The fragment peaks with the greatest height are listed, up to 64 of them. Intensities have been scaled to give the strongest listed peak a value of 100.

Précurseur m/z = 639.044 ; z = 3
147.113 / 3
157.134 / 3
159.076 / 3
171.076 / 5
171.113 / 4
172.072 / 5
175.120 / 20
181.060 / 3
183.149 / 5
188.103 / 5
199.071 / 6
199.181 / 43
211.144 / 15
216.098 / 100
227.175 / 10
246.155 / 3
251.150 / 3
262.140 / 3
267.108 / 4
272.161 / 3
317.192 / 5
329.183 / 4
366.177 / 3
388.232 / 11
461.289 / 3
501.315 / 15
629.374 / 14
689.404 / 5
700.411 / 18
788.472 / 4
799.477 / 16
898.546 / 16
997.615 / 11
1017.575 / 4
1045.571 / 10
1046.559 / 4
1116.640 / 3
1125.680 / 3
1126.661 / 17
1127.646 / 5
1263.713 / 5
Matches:
  TNIPLIHQ[Deamidated]VVVAQLAAAR (very strong)
Molecular formula: C86H147N25O24
Monoisotopic mass: 1914.1051 Da
Intensity explained: 86%
Bonds covered: 14 of 17
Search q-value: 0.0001
Order taken from the database: T1-N2, P4-I6
Identified fragments: 171.113 (int VA), 175.120 (y1), 183.149 (int IP-CO), 188.103 (a2), 199.071 (b2-NH3), 199.181 (int LI-CO), 211.144 (int IP), 216.098 (b2), 227.175 (int LI), 246.155 (y2), 251.150 (int IH), 267.108 (int HQ[Deamidated]), 317.192 (y3), 329.183 (b3), 366.177 (int HQ[Deamidated]V), 388.232 (y4), 461.289 (int PLIH), 501.315 (y5), 629.374 (y6), 700.411 (y7), 799.477 (y8), 898.546 (y9), 997.615 (y10), 1017.575 (b9), 1116.640 (b10), 1126.661 (y11), 1263.713 (y12)

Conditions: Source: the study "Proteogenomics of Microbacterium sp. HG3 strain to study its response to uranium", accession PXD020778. The material is from Microbacterium sp. Sample conditions: strain: HG3. Digestion protease: trypsin. Measurements were performed with Q Exactive HF as the instrument.